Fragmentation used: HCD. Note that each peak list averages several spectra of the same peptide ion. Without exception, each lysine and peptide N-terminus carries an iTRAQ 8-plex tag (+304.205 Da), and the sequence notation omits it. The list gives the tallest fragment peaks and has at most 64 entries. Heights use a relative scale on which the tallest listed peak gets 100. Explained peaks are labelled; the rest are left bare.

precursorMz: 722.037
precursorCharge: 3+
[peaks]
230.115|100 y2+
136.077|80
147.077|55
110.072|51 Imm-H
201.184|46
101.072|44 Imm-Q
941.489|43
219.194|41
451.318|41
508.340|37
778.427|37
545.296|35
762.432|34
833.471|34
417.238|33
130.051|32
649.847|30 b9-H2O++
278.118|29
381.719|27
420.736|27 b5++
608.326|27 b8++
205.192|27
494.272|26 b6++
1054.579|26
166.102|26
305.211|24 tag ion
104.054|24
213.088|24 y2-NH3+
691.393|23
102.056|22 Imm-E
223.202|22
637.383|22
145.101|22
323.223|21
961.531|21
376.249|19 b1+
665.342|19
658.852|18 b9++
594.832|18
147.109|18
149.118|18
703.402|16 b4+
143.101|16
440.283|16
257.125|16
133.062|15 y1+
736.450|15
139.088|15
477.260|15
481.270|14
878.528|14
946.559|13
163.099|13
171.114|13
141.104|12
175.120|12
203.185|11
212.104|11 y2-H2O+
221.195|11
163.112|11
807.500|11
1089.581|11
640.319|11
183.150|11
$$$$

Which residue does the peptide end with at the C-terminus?
N, asparagine.

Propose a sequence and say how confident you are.
AQAQHFIDTLEGTAFPN (0.99)